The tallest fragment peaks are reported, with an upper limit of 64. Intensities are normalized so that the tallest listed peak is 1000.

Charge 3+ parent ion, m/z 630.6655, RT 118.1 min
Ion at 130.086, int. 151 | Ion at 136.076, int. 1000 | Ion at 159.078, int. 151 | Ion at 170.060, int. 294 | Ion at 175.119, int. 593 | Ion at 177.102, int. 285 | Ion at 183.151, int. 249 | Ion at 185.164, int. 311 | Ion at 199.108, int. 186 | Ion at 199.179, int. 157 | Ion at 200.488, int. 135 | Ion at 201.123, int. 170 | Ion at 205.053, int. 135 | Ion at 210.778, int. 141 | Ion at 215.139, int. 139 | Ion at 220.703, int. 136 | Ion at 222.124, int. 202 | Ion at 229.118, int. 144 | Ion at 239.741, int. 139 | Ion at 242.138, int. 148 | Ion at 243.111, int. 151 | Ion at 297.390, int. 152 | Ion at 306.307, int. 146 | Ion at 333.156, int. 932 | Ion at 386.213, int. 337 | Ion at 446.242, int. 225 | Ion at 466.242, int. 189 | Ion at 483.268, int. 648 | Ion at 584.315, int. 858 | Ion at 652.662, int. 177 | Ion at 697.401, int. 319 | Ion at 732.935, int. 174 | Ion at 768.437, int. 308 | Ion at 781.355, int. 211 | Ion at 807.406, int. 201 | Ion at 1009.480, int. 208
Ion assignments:
y1 +R	175.12
y3 +PN	386.21
y4 +P	483.27
y4++	242.14
y5 +T	584.32
y6 +I	697.40
y7 +A	768.44
b2 +[Carbamidomethyl]-FQ	333.16
b3 +I	446.24
b6 +GDY	781.36
y4-NH3	466.24
a1	177.10
internal TP	199.11
internal LD-CO	201.12
internal IT	215.14
internal LD	229.12
immonium Y	136.08
ID: [Carbamidomethyl]-FQIGDYLDIAITPPNR, likely, 75%
Precursor neutral mass: 1888.975 Da

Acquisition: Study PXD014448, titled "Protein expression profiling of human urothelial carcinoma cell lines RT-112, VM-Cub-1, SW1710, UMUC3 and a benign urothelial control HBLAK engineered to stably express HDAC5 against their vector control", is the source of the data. Organism(s): Homo sapiens. The study examines how stable lentiviral overexpression of HDAC5 changes the proteome of four urothelial carcinoma cell lines (RT112, VM-Cub-1, SW1710, UM-UC-3), each compared with its vector-only control. A benign immortalized urothelial cell line (HBLAK) with vector only was included as a non-cancerous reference. Sample details: strain: HBLAK; material: cultured cells; genotype: empty vector control; health: benign urothelial; medium: CnT-Prime epithelial culture medium. Proteins were proteolysed with trypsin. Fragmentation by HCD; spectra measured on Q Exactive.